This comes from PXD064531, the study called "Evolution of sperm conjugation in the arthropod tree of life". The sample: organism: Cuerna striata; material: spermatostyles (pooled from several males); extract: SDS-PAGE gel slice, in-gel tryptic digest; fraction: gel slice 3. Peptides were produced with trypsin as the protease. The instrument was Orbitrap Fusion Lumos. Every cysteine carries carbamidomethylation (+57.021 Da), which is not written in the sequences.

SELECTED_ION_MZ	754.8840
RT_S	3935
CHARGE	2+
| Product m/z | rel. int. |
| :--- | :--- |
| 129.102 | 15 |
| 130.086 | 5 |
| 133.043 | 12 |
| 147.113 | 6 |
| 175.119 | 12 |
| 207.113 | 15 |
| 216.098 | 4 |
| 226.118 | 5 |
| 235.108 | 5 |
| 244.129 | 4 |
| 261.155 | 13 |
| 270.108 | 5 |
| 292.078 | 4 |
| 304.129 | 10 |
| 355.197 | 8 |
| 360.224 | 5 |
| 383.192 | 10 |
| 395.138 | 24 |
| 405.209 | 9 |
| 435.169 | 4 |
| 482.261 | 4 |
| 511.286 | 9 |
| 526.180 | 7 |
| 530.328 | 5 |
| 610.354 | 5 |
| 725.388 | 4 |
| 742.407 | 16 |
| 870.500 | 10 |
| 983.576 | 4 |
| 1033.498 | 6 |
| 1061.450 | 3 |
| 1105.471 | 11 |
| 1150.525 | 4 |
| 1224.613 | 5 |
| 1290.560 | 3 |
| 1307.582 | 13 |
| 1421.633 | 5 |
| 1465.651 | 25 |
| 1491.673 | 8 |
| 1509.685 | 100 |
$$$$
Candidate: SFCMIKPDGIVNK (99%)
Mods: only the fixed ones
Molecular formula: C66H109N17O19S2
Precursor mass error: +0.5 ppm
Bond coverage: 9 of 12
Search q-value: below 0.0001
Protein match: DM10 domain-containing protein (g.26667, A0A1B6FBE1)
Assigned peaks: 395.14 [b3], 742.41 [y7], 207.11 [a2], 129.10 [y1-H2O], 261.16 [y2], 133.04 [immonium C(cam)], 870.50 [y8], 383.19 [int(PDGI)], 526.18 [b4], 147.11 [y1], 530.33 [y5], 130.09 [y1-NH3], 270.11 [int(PDG)], 360.22 [y3], 235.11 [b2], 244.13 [y2-NH3], 725.39 [y7-NH3], 482.26 [int(PDGIV)]